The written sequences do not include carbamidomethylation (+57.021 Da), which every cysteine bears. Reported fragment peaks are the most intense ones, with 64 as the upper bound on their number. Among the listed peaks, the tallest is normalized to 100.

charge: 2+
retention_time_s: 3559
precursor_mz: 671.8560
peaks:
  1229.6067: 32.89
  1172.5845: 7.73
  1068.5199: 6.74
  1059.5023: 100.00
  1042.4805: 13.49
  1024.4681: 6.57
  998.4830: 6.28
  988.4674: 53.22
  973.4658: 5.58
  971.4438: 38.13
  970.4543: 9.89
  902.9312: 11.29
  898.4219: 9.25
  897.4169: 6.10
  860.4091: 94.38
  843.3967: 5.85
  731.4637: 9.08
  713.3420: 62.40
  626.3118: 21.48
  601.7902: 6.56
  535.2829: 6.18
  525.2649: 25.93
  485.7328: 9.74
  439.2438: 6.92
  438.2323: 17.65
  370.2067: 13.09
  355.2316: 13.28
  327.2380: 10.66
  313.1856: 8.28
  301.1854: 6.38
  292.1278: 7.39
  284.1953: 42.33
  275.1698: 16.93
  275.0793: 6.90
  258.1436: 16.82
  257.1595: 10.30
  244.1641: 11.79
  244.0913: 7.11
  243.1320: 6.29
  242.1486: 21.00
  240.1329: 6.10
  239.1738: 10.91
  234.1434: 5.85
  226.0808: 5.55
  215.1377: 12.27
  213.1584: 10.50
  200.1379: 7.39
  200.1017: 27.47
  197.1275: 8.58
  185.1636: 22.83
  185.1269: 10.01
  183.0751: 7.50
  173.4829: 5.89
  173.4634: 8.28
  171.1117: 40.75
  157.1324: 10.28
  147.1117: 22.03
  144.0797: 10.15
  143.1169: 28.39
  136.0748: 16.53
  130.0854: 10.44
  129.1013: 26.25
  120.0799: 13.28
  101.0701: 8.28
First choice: IGIAQFSTSYQK [confident]
Modified residues: none | Formula: C61H95N15O19 | Matched intensity: 78% | Backbone bonds with an ion: 11 of 11 | Species: Labeo rohita
Peak labels:
imm. Q 101.0701
imm. F 120.0799
y(1)-H2O 129.1013
y(1)-NH3 130.0854
imm. Y 136.0748
a(2) 143.1169
y(1) 147.1117
IA-CO internal 157.1324
b(2) 171.1117
IA internal 185.1269
AQ internal 200.1017
GIA internal 242.1486
y(2)-H2O 257.1595
y(2)-NH3 258.1436
y(2) 275.1698
b(3) 284.1953
YQ internal 292.1278
IAQ internal 313.1856
a(4) 327.2380
b(4) 355.2316
GIAQ internal 370.2067
y(3) 438.2323
y(8)-H2O²⁺ 485.7328
y(4) 525.2649
y(5) 626.3118
y(6) 713.3420
y(7) 860.4091
y(8)-H2O 970.4543
y(8)-NH3 971.4438
y(8) 988.4674
y(9)-NH3 1042.4805
y(9) 1059.5023
b(10) 1068.5199
y(10) 1172.5845
y(11) 1229.6067

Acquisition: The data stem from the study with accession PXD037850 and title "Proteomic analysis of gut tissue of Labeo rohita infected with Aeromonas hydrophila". The sample was prepared from Labeo rohita. enzyme=trypsin. Instrument: Orbitrap Fusion (fragmentation by HCD).